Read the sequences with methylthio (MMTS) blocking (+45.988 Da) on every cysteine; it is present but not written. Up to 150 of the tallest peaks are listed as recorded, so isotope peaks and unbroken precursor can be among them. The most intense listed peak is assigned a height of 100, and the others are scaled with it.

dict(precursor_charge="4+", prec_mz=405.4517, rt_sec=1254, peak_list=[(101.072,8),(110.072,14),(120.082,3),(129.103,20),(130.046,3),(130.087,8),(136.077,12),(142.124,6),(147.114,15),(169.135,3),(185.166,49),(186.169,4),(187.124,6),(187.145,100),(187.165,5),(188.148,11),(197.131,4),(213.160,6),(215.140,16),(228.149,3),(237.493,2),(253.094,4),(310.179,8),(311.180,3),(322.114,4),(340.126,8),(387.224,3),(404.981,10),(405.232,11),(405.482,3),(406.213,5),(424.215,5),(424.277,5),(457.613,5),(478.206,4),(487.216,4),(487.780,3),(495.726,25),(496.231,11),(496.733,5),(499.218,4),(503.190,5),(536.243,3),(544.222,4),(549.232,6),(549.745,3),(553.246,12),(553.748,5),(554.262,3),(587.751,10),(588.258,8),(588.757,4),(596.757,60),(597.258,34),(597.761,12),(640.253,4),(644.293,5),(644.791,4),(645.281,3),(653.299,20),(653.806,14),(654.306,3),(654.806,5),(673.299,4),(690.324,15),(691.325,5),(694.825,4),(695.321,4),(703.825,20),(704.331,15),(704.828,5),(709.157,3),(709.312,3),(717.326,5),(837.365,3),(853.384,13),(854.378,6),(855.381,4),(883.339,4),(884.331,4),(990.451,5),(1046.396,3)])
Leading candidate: VITLSDHYHENYK
Assignment confidence: 99%
PTMs: none; Monoisotopic mass: 1617.7787 Da; Precursor error: -0.6 ppm; Explained intensity: 82%; From protein: Iron transport multicopper oxidase FET5 (FET5, P43561); Position in protein: 159-171; Organism: Saccharomyces cerevisiae; Order taken from the database: V1-I2, H9-E10
Assignments: y1+ = 147.114 | y2+ = 310.179 | y3+ = 424.215 | y5+ = 690.324 | y6+ = 853.384 | y7+ = 990.451 | y7++ = 495.726 | y8++ = 553.246 | y9++ = 596.757 | y10++ = 653.299 | y11++ = 703.825 | b2+ = 213.160 | y1-H2O+ = 129.103 | y1-NH3+ = 130.087 | y3-H2O+ = 406.213 | y4-NH3+ = 536.243 | y5-NH3+ = 673.299 | y7-NH3++ = 487.216 | y9-H2O++ = 587.751 | y10-H2O++ = 644.293 | y11-H2O++ = 694.825 | a2+ = 185.166 | int. IT-CO = 187.145 | int. IT-H2O = 197.131 | int. IT = 215.140 | int. DH = 253.094 | int. SDH-H2O = 322.114 | int. SDH = 340.126 | int. SDHY = 503.190 | int. YHEN = 544.222 | imm. H = 110.072 | imm. Y = 136.077 | a2+ isotope = 186.169 | int. IT-CO isotope = 188.148 | y2+ isotope = 311.180 | y7++ isotope = 496.231 | y7++ 2nd isotope = 496.733 | y8++ isotope = 553.748 | y9-H2O++ isotope = 588.258 | y9-H2O++ 2nd isotope = 588.757 | y9++ isotope = 597.258 | y9++ 2nd isotope = 597.761 | y10-H2O++ isotope = 644.791 | y10++ isotope = 653.806 | y10++ 2nd isotope = 654.306 | y10++ 3rd isotope = 654.806 | y5+ isotope = 691.325 | y11-H2O++ isotope = 695.321 | y11++ isotope = 704.331 | y11++ 2nd isotope = 704.828

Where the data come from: The sample derives from Saccharomyces cerevisiae. Experimental condition: material: mitochondria; method: Orbitrap Exploris 480, DDA positive mode. Cleavage enzyme: trypsin.